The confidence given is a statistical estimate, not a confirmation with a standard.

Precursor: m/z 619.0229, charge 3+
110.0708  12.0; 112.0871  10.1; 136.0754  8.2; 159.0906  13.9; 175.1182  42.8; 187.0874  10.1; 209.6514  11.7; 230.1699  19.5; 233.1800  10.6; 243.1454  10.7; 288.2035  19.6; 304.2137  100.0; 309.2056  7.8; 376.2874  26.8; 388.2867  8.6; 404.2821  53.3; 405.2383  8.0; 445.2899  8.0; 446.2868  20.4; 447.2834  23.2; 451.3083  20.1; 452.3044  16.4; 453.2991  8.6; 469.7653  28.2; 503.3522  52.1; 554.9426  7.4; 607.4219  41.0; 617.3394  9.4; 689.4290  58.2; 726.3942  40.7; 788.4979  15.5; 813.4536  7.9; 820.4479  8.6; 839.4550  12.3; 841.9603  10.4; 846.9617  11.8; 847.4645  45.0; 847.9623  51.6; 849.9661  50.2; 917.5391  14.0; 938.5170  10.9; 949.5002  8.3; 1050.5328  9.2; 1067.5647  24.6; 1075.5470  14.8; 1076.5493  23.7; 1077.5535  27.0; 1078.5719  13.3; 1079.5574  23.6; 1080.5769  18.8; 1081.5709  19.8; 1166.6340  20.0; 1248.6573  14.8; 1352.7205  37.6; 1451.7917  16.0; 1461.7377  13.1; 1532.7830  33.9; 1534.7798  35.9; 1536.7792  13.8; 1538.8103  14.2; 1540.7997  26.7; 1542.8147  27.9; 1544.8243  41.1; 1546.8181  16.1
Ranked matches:
1) [TMTpro]-VVWVEESDK[TMTpro]R (prob. 99%)
Elemental formula: C71[13C]14H137N17[15N]4O24
Precursor error: -1.5 ppm
Matched intensity: 44%
Bonds covered: 8 of 9
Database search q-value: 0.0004
Protein: ATP-dependent RNA helicase DDX3X (DDX3X, O00571)
Protein's organism: Homo sapiens
Observed mass: 1854.047 Da
Order taken from the database: S7-D8
Interpreted peaks: 112.09 (imm R-NH3); 159.09 (imm W); 175.12 (y1); 304.21 (y2 2+); 376.29 (a1); 404.28 (b1); 405.24 (y4 2+); 469.77 (y5 2+); 503.35 (b2); 607.42 (y2); 689.43 (b3); 726.39 (y9 2+); 788.50 (b4); 917.54 (b5); 938.52 (y5); 1050.53 (y6-NH3); 1067.56 (y6); 1166.63 (y7); 1248.66 (b8); 1352.72 (y8); 1451.79 (y9)

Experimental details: The biological source of the sample is Homo sapiens. Recorded for this sample: run type: fraction series; material: spinal cord tissue; extract: high-pH reversed-phase peptide fraction; fraction: 86. The enzyme used for digestion was trypsin. Instrument and fragmentation method: Orbitrap Astral, HCD.